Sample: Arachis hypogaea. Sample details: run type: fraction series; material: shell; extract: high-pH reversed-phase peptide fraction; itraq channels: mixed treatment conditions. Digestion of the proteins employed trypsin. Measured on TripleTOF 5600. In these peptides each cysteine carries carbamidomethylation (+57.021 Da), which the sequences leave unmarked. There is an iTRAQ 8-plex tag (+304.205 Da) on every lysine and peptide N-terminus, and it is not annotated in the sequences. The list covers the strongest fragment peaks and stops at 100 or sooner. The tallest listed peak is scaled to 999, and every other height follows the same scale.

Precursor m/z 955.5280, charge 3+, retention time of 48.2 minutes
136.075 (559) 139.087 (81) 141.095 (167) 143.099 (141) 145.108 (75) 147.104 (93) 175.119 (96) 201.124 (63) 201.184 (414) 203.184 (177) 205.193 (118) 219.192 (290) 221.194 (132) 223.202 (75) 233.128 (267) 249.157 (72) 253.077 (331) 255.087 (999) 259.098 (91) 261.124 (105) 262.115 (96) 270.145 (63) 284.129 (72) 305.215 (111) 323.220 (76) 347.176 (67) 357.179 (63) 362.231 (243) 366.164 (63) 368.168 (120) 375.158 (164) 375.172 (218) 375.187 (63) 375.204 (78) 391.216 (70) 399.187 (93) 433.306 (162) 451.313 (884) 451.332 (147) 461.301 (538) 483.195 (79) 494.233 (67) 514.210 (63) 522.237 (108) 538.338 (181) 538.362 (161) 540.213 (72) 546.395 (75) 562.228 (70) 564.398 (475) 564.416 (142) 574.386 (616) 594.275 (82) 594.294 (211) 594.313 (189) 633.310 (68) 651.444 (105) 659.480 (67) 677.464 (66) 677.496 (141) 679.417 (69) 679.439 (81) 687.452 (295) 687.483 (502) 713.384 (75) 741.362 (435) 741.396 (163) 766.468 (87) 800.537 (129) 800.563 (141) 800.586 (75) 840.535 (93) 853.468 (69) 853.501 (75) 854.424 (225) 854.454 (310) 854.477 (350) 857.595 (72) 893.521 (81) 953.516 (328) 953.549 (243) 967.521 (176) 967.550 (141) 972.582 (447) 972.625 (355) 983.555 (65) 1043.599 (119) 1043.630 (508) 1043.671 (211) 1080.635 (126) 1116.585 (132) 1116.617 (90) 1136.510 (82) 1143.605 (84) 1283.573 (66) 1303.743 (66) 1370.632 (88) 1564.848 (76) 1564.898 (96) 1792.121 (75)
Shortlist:
1. GVIILGDAPYNFGYLNSDISK | very strong
PTMs: only the fixed ones
Formula: C118[13C]14H206N30[15N]2O38
Cleavages seen: 14 of 20
Taxon: Arachis hypogaea
Residues the ladder does not order: G6-A8, P9-Y10, N11-F12, G13-Y14, I19-S20
Ions assigned: 451.31 = y1 | 651.44 = y3 | 766.47 = y4 | 853.50 = y5 | 967.55 = y6 | 1080.64 = y7 | 362.23 = b1 | 461.30 = b2 | 574.39 = b3 | 687.48 = b4 | 800.56 = b5 | 1043.63 = b8 | 1303.74 = b10 | 1564.85 = b12 | 854.42 = y12-17^2 | 433.31 = a2 | 546.40 = a3 | 659.48 = a4 | 357.18 = internal-LGDA | 522.24 = internal-PYNF | 136.08 = Imm-Y | 305.22 = whole tag